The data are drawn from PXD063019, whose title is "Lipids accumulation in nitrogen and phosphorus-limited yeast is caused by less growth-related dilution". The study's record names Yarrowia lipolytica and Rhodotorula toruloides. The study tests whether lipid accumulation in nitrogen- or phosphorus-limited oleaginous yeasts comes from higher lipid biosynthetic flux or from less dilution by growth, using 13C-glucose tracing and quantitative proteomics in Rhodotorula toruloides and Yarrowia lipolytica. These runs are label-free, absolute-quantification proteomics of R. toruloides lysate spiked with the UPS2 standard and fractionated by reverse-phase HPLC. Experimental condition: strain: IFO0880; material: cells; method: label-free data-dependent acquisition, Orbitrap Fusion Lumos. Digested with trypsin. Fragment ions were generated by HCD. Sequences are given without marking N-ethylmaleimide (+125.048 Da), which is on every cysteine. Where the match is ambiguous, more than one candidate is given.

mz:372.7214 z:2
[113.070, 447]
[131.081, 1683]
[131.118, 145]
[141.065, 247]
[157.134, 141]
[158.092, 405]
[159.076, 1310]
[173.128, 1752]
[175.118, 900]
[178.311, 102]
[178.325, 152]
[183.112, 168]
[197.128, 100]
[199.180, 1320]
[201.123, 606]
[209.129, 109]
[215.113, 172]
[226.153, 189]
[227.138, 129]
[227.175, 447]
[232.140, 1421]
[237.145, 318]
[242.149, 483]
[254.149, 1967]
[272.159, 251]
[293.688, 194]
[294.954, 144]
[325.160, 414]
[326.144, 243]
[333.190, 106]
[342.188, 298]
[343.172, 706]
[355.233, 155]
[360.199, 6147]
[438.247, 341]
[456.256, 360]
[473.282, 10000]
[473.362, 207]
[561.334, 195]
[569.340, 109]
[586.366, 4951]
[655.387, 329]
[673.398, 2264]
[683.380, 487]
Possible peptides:
* ASLLQGR	probable
* ASILQGR	outside chance
Calculated monoisotopic mass: 743.4290 Da | Mass error: -1.0 ppm | Backbone bonds with an ion: 6 of 6 | Observed mass: 743.428 Da | Order taken from the database: none
Matched peaks for the leading candidate: y(4) at 473.28, y(3) at 360.20, y(5) at 586.37, y(6) at 673.40, b(3)-H2O at 254.15, int(SL-CO) at 173.13, a(2) at 131.08, y(2) at 232.14, int(LL-CO) at 199.18, b(2) at 159.08, y(1) at 175.12, y(3)-NH3 at 343.17, int(SL) at 201.12, int(LQ) at 242.15, int(LL) at 227.18, y(1)-NH3 at 158.09, y(4)-NH3 at 456.26, y(6)-H2O at 655.39, y(4)^2+ at 237.15, y(3)-H2O at 342.19, b(3) at 272.16, b(2)-H2O at 141.07, y(5)^2+ at 293.69, y(2)-NH3 at 215.11, int(SL-H2O) at 183.11, int(LLQ) at 355.23, y(5)-NH3 at 569.34